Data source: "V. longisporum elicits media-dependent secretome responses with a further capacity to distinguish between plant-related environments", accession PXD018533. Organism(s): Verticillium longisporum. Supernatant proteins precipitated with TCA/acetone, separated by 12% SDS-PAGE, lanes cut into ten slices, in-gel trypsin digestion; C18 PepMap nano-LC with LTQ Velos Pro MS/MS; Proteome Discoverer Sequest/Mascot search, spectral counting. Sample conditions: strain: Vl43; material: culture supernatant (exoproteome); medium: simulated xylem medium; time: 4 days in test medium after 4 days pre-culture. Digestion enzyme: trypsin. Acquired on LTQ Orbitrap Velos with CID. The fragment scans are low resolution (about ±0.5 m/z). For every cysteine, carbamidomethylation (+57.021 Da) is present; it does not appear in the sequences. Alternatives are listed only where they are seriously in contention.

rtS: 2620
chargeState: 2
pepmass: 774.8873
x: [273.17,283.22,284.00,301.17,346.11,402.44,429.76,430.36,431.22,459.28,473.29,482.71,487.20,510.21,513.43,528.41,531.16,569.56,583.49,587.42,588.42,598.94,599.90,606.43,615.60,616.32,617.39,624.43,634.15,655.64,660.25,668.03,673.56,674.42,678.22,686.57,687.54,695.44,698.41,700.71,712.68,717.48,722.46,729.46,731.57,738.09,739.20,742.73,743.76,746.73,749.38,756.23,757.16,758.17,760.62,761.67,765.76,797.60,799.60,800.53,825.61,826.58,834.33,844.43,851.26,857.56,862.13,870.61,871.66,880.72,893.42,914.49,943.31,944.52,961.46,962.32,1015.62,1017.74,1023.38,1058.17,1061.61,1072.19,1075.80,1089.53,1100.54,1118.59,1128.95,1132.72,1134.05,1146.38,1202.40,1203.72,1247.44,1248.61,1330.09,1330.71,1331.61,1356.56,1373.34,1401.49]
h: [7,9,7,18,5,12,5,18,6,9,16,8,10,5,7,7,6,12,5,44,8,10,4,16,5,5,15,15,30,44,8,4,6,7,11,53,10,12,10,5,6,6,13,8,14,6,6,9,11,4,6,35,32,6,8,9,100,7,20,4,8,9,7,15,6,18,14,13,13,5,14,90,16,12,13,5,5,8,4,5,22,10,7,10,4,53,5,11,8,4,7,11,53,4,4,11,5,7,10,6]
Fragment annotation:
precursor-H2O^2 765.76
y(7) 686.57
y(6) 587.42
y(8) 799.60
y(5) 473.29
b(9)-H2O 844.43
y(9) 870.61
b(10) 961.46
y(4) 402.44
y(14)^2 695.44
b(7) 678.22
y(11) 1132.72
y(12) or b(13) 1203.72
y(7) M+1 687.54
y(10) 1017.74
b(7)-H2O 660.25
y(6) M+1 588.42
b(6)-H2O 513.43
b(6) 531.16
b(8) 749.38
b(10) M+1 962.32
y(8) M+1 800.53
Top hit: ASEGADFALVNAGGIR at M+1
Certainty: 0.90
Other candidates: none
PTMs: none | Formula: C66H106N20O23 | Explained intensity: 29% | Measured neutral mass: 1547.760 Da (M+1 peak)